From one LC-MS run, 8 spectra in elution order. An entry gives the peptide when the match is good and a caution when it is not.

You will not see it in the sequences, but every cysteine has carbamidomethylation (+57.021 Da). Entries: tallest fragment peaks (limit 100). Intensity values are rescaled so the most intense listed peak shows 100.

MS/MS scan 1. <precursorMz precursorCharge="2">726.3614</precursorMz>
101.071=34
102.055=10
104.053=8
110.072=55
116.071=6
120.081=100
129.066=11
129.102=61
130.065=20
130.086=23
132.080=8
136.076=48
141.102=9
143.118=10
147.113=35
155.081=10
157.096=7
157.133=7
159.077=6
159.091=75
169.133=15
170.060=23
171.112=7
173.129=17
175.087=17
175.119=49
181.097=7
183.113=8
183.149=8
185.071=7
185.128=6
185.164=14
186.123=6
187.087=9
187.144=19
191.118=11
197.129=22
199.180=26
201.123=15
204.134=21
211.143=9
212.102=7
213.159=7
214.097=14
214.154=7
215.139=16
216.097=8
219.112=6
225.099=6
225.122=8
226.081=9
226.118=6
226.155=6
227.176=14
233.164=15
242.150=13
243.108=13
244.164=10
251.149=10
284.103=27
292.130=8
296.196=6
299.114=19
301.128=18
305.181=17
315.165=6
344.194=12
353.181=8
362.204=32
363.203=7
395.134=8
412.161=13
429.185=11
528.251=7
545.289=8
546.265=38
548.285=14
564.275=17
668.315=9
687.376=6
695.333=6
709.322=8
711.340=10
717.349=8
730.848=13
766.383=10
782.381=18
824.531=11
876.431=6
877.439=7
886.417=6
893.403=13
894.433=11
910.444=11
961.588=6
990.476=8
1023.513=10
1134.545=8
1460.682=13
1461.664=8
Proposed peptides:
#1 WNQLQAFW(ox)GTGK [0.75]
Observed mass: 1450.708 Da
Fragment matches: 101.071 imm. Q | 120.081 imm. F | 129.102 y1-H2O | 130.086 y1-NH3 | 147.113 y1 | 159.091 imm. W | 186.123 y2-H2O | 204.134 y2 | 216.097 internal GTG | 284.103 b2-NH3 | 301.128 b2 | 305.181 y3 | 344.194 y4-H2O | 362.204 y4 | 412.161 b3-NH3 | 429.185 b3 | 546.265 y5-H2O | 564.275 y5 | 711.340 y6 | 717.349 parent-H2O 2+ | 782.381 y7 | 893.403 y8-NH3 | 910.444 y8 | 1023.513 y9 | 1134.545 y10-NH3

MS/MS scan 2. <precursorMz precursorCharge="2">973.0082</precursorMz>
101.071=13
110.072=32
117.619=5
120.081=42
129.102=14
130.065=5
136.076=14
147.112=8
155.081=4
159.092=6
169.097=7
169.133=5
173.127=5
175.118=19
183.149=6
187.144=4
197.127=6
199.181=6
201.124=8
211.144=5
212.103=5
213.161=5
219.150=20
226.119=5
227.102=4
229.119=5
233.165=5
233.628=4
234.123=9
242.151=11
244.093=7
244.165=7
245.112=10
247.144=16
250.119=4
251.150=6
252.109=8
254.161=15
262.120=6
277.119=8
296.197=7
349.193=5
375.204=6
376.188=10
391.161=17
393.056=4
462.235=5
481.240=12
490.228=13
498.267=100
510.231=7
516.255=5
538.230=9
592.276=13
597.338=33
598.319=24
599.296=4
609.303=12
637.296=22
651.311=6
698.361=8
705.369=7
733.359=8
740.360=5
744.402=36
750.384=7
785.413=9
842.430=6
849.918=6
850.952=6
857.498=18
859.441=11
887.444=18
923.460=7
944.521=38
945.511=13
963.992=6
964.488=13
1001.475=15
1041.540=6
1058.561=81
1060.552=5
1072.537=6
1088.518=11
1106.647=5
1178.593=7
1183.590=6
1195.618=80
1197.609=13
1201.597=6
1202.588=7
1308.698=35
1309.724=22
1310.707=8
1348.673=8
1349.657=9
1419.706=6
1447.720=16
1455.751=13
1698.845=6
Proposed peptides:
#1 VFENFLHNSIFVPRPE [0.99]
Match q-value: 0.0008; Observed mass: 1944.002 Da
Fragment matches: 110.072 imm. H | 120.081 imm. F | 169.133 internal VP-CO | 173.127 internal SI-CO | 197.127 internal VP | 201.124 internal SI | 219.150 a2 | 227.102 y2-H2O | 234.123 internal NF-CO | 244.093 internal EN | 245.112 y2 | 247.144 b2 | 251.150 internal LH | 252.109 internal HN | 254.161 internal PR | 262.120 internal NF | 277.119 internal FE | 375.204 internal NFL | 376.188 b3 | 391.161 internal FEN | 462.235 a4 | 481.240 y4-NH3 | 490.228 b4 | 498.267 y4 | 538.230 internal FENF | 597.338 y5 | 598.319 y10 2+ | 609.303 a5 | 637.296 b5 | 733.359 b6-NH3 | 744.402 y6 | 750.384 b6 | 785.413 y13 2+ | 842.430 b14-NH3 2+ | 849.918 y14 2+ | 850.952 b14 2+ | 857.498 y7 | 859.441 a7 | 887.444 b7 | 923.460 y15 2+ | 944.521 y8 | 963.992 parent-H2O 2+ | 964.488 parent-NH3 2+ | 1001.475 b8 | 1041.540 y9-NH3 | 1058.561 y9 | 1088.518 b9 | 1178.593 y10-NH3 | 1183.590 b10-H2O | 1195.618 y10 | 1201.597 b10 | 1308.698 y11 | 1348.673 b11 | 1447.720 b12 | 1455.751 y12 | 1698.845 y14

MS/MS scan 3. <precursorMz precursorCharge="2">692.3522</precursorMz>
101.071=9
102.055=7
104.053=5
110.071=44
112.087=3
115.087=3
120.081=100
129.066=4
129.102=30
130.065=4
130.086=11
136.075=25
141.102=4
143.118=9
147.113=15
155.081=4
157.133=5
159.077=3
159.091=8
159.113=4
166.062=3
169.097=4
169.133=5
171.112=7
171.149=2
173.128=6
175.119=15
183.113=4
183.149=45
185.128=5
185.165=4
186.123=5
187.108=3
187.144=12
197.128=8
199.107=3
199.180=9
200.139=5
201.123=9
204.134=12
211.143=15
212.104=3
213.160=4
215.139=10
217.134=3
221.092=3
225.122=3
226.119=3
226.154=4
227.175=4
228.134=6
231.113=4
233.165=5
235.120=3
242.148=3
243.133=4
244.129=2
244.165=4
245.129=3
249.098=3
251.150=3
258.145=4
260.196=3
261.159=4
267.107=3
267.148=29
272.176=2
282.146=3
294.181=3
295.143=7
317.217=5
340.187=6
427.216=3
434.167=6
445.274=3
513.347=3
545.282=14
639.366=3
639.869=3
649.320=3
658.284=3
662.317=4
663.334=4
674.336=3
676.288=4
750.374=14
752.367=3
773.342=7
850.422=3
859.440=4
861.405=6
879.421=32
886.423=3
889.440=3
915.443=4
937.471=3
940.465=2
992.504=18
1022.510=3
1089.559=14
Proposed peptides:
#1 FFPLESW(diox)QIGK [0.90]
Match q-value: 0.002; Observed mass: 1382.690 Da
Fragment matches: 101.071 imm. Q | 102.055 imm. E | 120.081 imm. F | 129.102 y1-H2O | 130.086 y1-NH3 | 147.113 y1 | 159.091 imm. W | 186.123 y2-H2O | 187.108 y2-NH3 | 204.134 y2 | 267.148 a2 | 295.143 b2 | 317.217 y3 | 340.187 internal PLE | 427.216 internal PLES | 434.167 internal SW(diox)Q | 445.274 y4 | 545.282 y9 2+ | 750.374 y6 | 773.342 internal PLESW(diox)Q | 861.405 y7-H2O | 879.421 y7 | 992.504 y8 | 1089.559 y9

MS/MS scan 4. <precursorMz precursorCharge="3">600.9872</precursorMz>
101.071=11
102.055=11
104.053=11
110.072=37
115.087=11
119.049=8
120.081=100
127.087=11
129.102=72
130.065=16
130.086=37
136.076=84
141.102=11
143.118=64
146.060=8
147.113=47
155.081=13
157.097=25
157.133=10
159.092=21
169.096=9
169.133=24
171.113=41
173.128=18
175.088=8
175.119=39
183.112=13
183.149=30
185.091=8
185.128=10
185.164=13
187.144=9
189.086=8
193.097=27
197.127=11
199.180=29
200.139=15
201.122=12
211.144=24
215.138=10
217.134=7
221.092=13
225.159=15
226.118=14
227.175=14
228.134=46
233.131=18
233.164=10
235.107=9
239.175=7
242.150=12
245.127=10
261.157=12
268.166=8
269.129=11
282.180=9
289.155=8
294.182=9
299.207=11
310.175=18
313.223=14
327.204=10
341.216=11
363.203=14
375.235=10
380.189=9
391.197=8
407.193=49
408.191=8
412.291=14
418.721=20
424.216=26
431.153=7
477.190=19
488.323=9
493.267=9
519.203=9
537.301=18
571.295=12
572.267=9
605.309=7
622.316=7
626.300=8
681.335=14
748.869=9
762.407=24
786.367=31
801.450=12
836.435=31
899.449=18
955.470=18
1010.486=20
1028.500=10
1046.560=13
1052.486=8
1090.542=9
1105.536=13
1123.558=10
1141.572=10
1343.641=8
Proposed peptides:
#1 VGLGLGYLELPQINYK, carrying an aluminium ion in place of three protons (+23.958 Da) at an undetermined site [0.90]
Observed mass: 1799.940 Da
Fragment matches: 101.071 imm. Q | 129.102 a2 | 130.086 y1-NH3 | 136.076 imm. Y | 147.113 y1 | 157.097 b2 | 228.134 internal GLG | 299.207 a4 | 310.175 y2 | 327.204 b4 | 341.216 internal GLGL | 391.197 internal INY | 407.193 y3-NH3 | 424.216 y3 | 537.301 y4 | 571.295 y9 2+ | 681.335 y11 2+ | 762.407 y6 | 1010.486 y8-H2O | 1028.500 y8 | 1123.558 y9-H2O | 1141.572 y9 | 1343.641 y11-H2O

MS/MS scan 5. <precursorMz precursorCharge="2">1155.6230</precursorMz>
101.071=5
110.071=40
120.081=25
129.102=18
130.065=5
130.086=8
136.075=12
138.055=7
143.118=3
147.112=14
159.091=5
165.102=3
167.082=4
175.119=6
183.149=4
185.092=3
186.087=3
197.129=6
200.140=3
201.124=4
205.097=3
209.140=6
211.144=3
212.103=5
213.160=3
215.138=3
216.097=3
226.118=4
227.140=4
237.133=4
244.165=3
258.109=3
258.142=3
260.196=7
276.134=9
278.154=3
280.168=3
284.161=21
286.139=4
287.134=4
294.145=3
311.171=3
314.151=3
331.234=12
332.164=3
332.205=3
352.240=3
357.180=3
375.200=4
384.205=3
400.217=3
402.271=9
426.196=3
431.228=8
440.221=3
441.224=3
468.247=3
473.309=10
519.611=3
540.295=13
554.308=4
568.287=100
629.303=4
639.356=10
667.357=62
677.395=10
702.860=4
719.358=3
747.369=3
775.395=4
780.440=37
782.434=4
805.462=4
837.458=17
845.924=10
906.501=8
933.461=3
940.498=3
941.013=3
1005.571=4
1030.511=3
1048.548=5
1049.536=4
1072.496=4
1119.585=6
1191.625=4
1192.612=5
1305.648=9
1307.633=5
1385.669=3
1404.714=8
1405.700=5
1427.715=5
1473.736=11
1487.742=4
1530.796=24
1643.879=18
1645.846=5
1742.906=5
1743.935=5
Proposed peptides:
#1 (fo)-VVGFHVLGPNAGEVTQGFAAALK [0.90]
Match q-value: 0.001; Observed mass: 2309.231 Da
Fragment matches: 101.071 imm. Q | 110.071 imm. H | 120.081 imm. F | 129.102 y1-H2O | 130.086 y1-NH3 | 147.112 y1 | 186.087 internal NA | 201.124 internal VT | 205.097 internal GF | 209.140 internal HV-CO | 212.103 internal PN | 213.160 internal VL | 227.140 b2 | 237.133 internal HV | 258.109 internal AGE | 260.196 y2 | 276.134 internal GFA | 284.161 b3 | 286.139 internal GEV | 287.134 internal TQG | 331.234 y3 | 384.205 internal FHV | 402.271 y4 | 431.228 b4 | 441.224 internal VGFH | 473.309 y5 | 540.295 a5 | 568.287 b5 | 639.356 a6 | 667.357 b6 | 677.395 y7 | 702.860 b14 2+ | 780.440 b7 | 805.462 y8 | 837.458 b8 | 845.924 b17 2+ | 906.501 y9 | 940.498 y19 2+ | 1005.571 y10 | 1048.548 b10 | 1119.585 b11 | 1191.625 y12 | 1305.648 b13 | 1404.714 b14 | 1487.742 b15-H2O | 1530.796 y16 | 1643.879 y17

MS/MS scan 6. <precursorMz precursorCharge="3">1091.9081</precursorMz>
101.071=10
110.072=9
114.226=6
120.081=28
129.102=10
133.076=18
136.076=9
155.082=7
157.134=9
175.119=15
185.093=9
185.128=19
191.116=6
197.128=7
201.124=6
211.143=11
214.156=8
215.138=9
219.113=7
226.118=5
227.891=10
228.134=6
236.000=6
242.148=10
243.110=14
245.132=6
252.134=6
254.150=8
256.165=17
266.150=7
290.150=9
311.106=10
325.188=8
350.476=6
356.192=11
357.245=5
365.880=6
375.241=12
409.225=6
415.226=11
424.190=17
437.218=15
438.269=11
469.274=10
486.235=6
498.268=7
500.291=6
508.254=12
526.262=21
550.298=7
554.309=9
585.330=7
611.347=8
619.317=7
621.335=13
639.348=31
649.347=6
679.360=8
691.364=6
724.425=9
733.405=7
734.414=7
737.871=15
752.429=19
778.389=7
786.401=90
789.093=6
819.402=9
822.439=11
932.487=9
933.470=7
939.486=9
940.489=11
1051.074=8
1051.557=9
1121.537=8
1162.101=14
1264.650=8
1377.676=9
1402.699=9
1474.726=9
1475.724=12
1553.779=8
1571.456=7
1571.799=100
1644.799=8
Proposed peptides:
#1 IAAFFAESLPSVGGQIIPPAGYFSQVAEHIR picked at isotope +1 [0.90]
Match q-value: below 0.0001; Observed mass: 3272.702 Da (M+1 peak)
Fragment matches: 101.071 imm. Q | 110.072 imm. H | 120.081 imm. F | 136.076 imm. Y | 157.134 a2 | 175.119 y1 | 185.093 internal PS | 185.128 b2 | 191.116 internal AF-CO | 201.124 internal SL | 211.143 internal LP | 214.156 internal QI-CO | 219.113 internal AF | 226.118 internal PAG | 228.134 internal QV | 242.148 internal QI | 243.110 internal GGQ | 256.165 b3 | 266.150 internal PPA | 290.150 internal AAF | 356.192 internal GGQI | 437.218 internal AAFF | 526.262 internal PSVGGQ | 550.298 b5 | 554.309 y4 | 621.335 b6 | 737.871 y13 2+ | 786.401 y14 2+ | 819.402 b8-H2O | 932.487 b9-H2O | 939.486 y8 | 940.489 y8 13C | 1162.101 y22 2+ | 1377.676 y12 | 1474.726 y13 | 1475.724 b15 | 1553.779 y14-H2O | 1571.799 y14

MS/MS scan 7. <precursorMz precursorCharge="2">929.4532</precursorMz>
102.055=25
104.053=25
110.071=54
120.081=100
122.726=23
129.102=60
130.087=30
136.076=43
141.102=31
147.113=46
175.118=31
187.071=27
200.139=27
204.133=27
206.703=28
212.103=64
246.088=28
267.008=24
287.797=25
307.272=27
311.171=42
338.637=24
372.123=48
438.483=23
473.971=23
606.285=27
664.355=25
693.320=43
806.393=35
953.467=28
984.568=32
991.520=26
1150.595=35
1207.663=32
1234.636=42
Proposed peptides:
#1 GEVMNLLM(ox)FLSTWDGK picked at isotope +1 [0.55]
#2 GEVM(ox)NLLMFLSTWDGK picked at isotope +1 [0.30]
Observed mass: 1856.892 Da (M+1 peak)
Fragment matches for the first candidate: 102.055 imm. E | 104.053 imm. M | 120.081 imm. F | 129.102 y1-H2O | 130.087 y1-NH3 | 147.113 y1 | 187.071 b2 | 204.133 y2 | 606.285 y5 | 693.320 y6 | 806.393 y7 | 953.467 y8

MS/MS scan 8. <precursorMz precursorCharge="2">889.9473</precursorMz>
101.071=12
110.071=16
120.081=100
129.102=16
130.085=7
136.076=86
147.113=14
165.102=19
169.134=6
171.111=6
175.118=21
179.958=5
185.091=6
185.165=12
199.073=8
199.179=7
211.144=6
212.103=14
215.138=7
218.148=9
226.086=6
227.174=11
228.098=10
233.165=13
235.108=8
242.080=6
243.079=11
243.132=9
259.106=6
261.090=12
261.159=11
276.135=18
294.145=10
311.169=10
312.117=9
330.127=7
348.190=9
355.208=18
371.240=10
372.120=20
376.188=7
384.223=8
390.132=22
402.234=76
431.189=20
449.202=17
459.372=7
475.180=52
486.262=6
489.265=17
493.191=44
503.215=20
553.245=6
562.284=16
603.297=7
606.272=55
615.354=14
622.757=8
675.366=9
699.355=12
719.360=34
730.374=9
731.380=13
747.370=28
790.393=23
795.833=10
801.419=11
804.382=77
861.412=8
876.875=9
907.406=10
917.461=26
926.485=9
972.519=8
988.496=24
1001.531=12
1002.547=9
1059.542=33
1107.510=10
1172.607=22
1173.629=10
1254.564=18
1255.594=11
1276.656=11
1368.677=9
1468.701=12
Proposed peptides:
#1 (fo)-MTELFQSLADLNNVR [0.70]
Observed mass: 1777.880 Da
Fragment matches: 101.071 imm. Q | 120.081 imm. F | 175.118 y1 | 243.079 b2-H2O | 261.090 b2 | 372.120 b3-H2O | 390.132 b3 | 503.215 b4 | 615.354 y5 | 801.419 y7 | 1001.531 y9 | 1276.656 y11

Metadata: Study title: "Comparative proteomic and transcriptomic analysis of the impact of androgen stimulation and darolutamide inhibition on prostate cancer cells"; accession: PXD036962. The sample was taken from Homo sapiens. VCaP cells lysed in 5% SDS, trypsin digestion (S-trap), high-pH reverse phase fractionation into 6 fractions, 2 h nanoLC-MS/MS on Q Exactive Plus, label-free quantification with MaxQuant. Conditions of this sample: strain: VCaP; material: prostate cancer cell line. The proteins had been digested by trypsin. Spectra were recorded on Q Exactive Plus using HCD fragmentation.